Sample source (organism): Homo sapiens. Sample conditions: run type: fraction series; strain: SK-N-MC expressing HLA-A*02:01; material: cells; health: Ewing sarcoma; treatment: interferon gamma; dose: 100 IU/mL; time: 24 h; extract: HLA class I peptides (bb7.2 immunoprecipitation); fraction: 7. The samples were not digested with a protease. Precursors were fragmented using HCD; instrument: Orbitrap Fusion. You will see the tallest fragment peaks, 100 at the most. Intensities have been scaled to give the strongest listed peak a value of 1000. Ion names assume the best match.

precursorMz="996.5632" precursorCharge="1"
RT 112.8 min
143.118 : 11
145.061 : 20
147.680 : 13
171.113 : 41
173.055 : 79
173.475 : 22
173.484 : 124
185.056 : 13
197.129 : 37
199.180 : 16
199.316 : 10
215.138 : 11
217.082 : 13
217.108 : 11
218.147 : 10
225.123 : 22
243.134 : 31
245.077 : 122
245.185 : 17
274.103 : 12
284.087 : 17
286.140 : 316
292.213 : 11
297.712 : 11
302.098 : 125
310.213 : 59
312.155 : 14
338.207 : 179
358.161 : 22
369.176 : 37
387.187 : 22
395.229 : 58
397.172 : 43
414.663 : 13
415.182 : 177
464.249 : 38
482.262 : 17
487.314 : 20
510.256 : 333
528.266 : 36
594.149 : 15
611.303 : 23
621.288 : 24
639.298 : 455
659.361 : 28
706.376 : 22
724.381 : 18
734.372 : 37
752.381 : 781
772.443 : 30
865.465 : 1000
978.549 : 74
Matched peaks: 143.118 [int(LG-28)], 145.061 [int(GD-28)], 171.113 [int(LG)], 173.055 [int(GD)], 197.129 [a2], 215.138 [int(EL-28)], 217.082 [int(DE-28)], 225.123 [b2], 243.134 [int(EL)], 245.077 [int(DE)], 245.185 [y2], 284.087 [int(GDE-18)], 286.140 [int(LGD)], 302.098 [int(GDE)], 310.213 [a3], 338.207 [b3], 358.161 [int(DEL)], 395.229 [b4], 415.182 [int(LGDE)], 482.262 [a5], 487.314 [y4], 510.256 [b5], 611.303 [a6], 621.288 [b6-18], 639.298 [b6], 659.361 [y6], 734.372 [b7-18], 752.381 [b7], 772.443 [y7], 865.465 [b8], 978.549 [precursor-18]
Putative peptide: (pyro)-QLLGDELLL
Confidence: secure
Close rivals: nothing close
Mods: cyclisation to pyroglutamate on the N-terminus
Monoisotopic mass: 995.5539 Da
Bond coverage: 7 of 8
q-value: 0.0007
Measured neutral mass: 995.556 Da